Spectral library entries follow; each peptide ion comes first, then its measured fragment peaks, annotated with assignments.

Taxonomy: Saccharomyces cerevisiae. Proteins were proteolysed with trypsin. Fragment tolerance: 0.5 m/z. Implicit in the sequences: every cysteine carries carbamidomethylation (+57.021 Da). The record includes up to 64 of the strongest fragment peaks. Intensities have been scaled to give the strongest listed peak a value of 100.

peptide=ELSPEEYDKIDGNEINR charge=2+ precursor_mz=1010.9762
282.80 9
329.19 15
356.19 16
375.24 14
402.28 13 y3
413.26 14
488.23 10
555.31 20
567.35 14
685.34 12 b6
702.38 30 y6
711.29 11
731.40 9
741.26 23
762.33 21
767.33 19
783.37 12
787.36 18
811.23 11
815.36 12
817.38 19 y7
827.51 16
846.43 17 y14²⁺
846.94 36
847.43 21
856.62 21
889.95 13 y15²⁺
905.12 9
911.46 12
912.45 19 y8-H2O
917.45 9
925.56 19
930.51 10 y8
930.90 16
931.51 12
937.51 13
945.45 16 b8-H2O
946.33 21
960.43 12
965.43 34
971.40 10
982.47 21
984.99 9
993.01 17
995.47 10
997.80 13
1002.01 12
1002.02 14 precursor-H2O²⁺
1002.50 53
1002.52 16
1003.01 9
1004.00 17
1013.02 100
1013.46 11
1013.49 41
1013.51 45
1017.21 10
1040.50 11
1046.54 12
1058.60 11 y9
1059.60 16
1089.51 17
1173.62 13 y10
1259.50 13
Probability: 99%

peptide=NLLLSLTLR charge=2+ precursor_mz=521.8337
200.18 8 a2
201.19 5
202.19 4
209.21 3
228.18 9 b2
241.23 2
254.23 3
282.22 4
295.23 2 y5²⁺
296.24 5
307.21 2
313.27 2 a3
323.23 2 b3-H2O
323.25 2
324.26 2
341.26 26 b3
342.26 4
342.77 2
357.23 2
389.29 3 y3
409.32 2
423.27 2
437.30 3 b4-NH3
456.27 2
465.32 3
468.32 2
469.84 7
492.35 3
502.37 11 y4
503.36 2 y4 M+1
503.37 2
504.36 4
512.85 3
512.87 6
528.38 2
545.38 2
554.37 2
571.39 5 y5-H2O
589.40 96 y5
589.44 3
589.54 2
590.41 21
591.41 2
593.88 2
624.43 3
630.35 3
631.37 3
658.45 4
684.48 3 y6-H2O
702.48 100 y6
703.49 58 y6 M+1
703.51 2
704.50 7
713.42 3
730.44 2
751.52 3
799.55 2
815.57 89 y7
816.57 40 y7 M+1
817.55 2
817.58 3
818.58 2
913.59 3
939.64 2
Probability: 99%